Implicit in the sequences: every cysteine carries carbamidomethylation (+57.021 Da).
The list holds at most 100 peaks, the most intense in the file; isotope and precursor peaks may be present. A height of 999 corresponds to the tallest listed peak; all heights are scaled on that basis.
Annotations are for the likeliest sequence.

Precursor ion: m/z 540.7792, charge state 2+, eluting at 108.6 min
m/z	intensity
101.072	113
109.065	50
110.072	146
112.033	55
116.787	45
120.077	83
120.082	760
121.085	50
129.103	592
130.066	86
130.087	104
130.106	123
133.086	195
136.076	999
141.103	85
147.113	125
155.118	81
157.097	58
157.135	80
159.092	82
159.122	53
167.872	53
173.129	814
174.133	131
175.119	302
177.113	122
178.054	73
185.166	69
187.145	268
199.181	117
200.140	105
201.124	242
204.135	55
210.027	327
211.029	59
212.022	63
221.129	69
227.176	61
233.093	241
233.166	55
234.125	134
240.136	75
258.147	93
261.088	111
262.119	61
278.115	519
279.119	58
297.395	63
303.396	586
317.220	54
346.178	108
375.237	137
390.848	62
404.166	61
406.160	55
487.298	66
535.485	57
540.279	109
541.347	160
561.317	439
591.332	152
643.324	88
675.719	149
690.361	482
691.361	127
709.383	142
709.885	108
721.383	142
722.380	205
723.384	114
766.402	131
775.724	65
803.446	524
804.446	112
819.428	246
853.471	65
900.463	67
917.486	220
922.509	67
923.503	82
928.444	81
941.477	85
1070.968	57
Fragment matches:
175.12	y1+ +R
375.24	y3+ +LS
561.32	y4+ +W
690.36	y5+ +E
803.45	y6+ +I
917.49	y7+ +N
278.12	b2+ +YN
900.46	y7-NH3+
261.09	b2-NH3+
136.08	Imm-Y
159.09	Imm-W
279.12	b2+ 13C
691.36	y5+ 13C
804.45	y6+ 13C
Best hit: YNIEWLSR, near certain
Mods: none; Molecular formula: C50H73N13O14; Theoretical neutral mass: 1079.5400 Da; Precursor error: +3.6 ppm; Share of listed intensity explained: 30%; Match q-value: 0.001; Neutral mass: 1079.544 Da

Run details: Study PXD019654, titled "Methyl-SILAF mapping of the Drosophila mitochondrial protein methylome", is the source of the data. The specimen is from Drosophila melanogaster. The protease used was trypsin. Fragmentation mode: HCD.